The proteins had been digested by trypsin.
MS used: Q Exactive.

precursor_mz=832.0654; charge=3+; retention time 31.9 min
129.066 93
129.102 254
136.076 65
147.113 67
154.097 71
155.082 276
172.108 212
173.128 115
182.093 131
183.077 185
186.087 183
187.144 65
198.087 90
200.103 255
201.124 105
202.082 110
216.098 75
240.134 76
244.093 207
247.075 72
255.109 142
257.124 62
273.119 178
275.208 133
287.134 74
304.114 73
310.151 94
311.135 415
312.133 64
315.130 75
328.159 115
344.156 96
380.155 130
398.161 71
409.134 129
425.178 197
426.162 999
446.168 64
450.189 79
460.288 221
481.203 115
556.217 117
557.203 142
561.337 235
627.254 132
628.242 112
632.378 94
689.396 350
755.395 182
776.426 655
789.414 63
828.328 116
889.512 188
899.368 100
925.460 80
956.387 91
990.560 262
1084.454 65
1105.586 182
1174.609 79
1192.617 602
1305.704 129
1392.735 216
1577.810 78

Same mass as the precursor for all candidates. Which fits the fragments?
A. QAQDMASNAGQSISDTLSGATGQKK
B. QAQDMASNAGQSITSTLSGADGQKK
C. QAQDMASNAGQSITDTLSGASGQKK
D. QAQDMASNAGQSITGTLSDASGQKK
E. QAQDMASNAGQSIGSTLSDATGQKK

The answer is QAQDMASNAGQSISDTLSGATGQKK, option A. Matched fragment ions of the b and y series: 18 for A, 11 for B, 11 for C, 11 for D and 13 for E.

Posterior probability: 99%
Matched peaks: 426.162 b4-NH3, 776.426 y8, 1192.617 y12, 311.135 b3-NH3, 689.396 y7, 990.560 y10, 200.103 b2, 129.102 y1-H2O, 561.337 y5, 460.288 y4, 1392.735 y14, 172.108 a2, 244.093 int(QD), 425.178 b4-H2O, 889.512 y9, 183.077 b2-NH3, 186.087 int(NA), 1105.586 y11, 273.119 int(ASN), 557.203 b5-NH3, 255.109 int(ASN-H2O), 275.208 y2, 627.254 b6-H2O, 182.093 b2-H2O, 1305.704 y13, 556.217 b5-H2O, 828.328 b8-H2O, 328.159 b3, 173.128 int(SI-CO), 628.242 b6-NH3, 202.082 int(SN), 201.124 int(SI), 899.368 b9-H2O, 344.156 int(ASNA), 310.151 b3-H2O, 632.378 y6, 129.066 int(AG), 956.387 b10-H2O, 198.087 int(QS-H2O), 925.460 y19 2+, 1174.609 y12-H2O, 1577.810 y16, 216.098 int(QS), 315.130 int(AQD), 287.134 int(TGQ), 304.114 int(SDT), 247.075 int(DM), 147.113 y1, 1084.454 b11-H2O, 446.168 int(AQDM), 789.414 y16 2+, 257.124 int(AGQ)